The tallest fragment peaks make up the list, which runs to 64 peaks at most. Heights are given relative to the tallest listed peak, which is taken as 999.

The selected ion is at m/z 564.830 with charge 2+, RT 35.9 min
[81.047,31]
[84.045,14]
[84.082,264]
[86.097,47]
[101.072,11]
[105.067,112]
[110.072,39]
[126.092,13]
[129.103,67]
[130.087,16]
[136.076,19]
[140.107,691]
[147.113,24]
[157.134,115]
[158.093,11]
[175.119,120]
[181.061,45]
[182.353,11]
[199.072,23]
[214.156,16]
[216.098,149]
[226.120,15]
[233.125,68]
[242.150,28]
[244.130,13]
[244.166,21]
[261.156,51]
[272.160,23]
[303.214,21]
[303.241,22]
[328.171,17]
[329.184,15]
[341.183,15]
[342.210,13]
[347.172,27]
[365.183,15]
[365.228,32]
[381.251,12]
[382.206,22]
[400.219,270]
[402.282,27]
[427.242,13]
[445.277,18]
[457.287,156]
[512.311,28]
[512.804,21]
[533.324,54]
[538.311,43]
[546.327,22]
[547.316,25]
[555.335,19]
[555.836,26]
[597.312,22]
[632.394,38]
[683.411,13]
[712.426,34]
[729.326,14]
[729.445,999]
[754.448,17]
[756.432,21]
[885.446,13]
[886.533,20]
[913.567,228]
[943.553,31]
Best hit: SQK(prop)PVMVKR
Estimated confidence: 0.90
Other possibilities: n/a
Mods: propionylation on K3 | Molecular formula: C49H89N15O13S | Intensity explained: 57% | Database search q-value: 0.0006 | Protein: Large ribosomal subunit protein eL28 (RPL28, P46779) | Residues: 120-128 | Protein's organism: Homo sapiens | Precursor neutral mass: 1127.645 Da | Order taken from the database: S1-Q2
Peak labels:
[81.047,31] (?)
[84.045,14] (Imm-Q-NH3)
[84.082,264] (Imm-K-NH3)
[86.097,47] (?)
[101.072,11] (Imm-Q)
[105.067,112] (?)
[110.072,39] (?)
[126.092,13] (?)
[129.103,67] (?)
[130.087,16] (?)
[136.076,19] (?)
[140.107,691] (?)
[147.113,24] (?)
[157.134,115] (?)
[158.093,11] (y1-NH3)
[175.119,120] (y1)
[181.061,45] (?)
[182.353,11] (?)
[199.072,23] (b2-NH3)
[214.156,16] (?)
[216.098,149] (b2)
[226.120,15] (?)
[233.125,68] (?)
[242.150,28] (?)
[244.130,13] (?)
[244.166,21] (?)
[261.156,51] (?)
[272.160,23] (?)
[303.214,21] (y2)
[303.241,22] (?)
[328.171,17] (internal PVM)
[329.184,15] (?)
[341.183,15] (?)
[342.210,13] (?)
[347.172,27] (?)
[365.183,15] (?)
[365.228,32] (y6++)
[381.251,12] (internal K(prop)PV)
[382.206,22] (b3-H2O)
[400.219,270] (b3)
[402.282,27] (y3)
[427.242,13] (?)
[445.277,18] (?)
[457.287,156] (y7++)
[512.311,28] (?)
[512.804,21] (y8-NH3++)
[533.324,54] (y4)
[538.311,43] (?)
[546.327,22] (?)
[547.316,25] (?)
[555.335,19] (internal PVMVK)
[555.836,26] (?)
[597.312,22] (?)
[632.394,38] (y5)
[683.411,13] (?)
[712.426,34] (?)
[729.326,14] (?)
[729.445,999] (y6)
[754.448,17] (?)
[756.432,21] (?)
[885.446,13] (?)
[886.533,20] (?)
[913.567,228] (y7)
[943.553,31] (?)

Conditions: organism=Homo sapiens. The sample: strain: U2OS; material: cells (histone gel bands from total extract). Digestion protease: trypsin. Instrument used: Q Exactive HF. Fragmentation used: HCD.